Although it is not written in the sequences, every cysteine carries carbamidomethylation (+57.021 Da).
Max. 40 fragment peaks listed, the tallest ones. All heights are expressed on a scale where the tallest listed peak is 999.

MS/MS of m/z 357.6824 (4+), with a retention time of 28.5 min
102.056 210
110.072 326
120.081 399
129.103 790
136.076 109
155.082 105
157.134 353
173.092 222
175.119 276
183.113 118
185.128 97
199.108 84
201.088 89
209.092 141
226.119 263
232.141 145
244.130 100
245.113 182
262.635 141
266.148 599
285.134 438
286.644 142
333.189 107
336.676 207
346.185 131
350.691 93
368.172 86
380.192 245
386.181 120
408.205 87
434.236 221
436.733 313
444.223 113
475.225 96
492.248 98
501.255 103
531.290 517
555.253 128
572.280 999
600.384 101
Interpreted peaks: y1 +R 175.119; immonium E 102.056; immonium H 110.072
Possible peptides:
* KWTELDTNQHR (prob. 0.45)
Precursor neutral mass: 1426.700 Da

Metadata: Species sampled: Mus musculus. Sample details: strain: RENCA; tumor type: renal cancer; extract: membrane-enriched fraction. The digest was prepared with trypsin. Instrument: Q Exactive, HCD.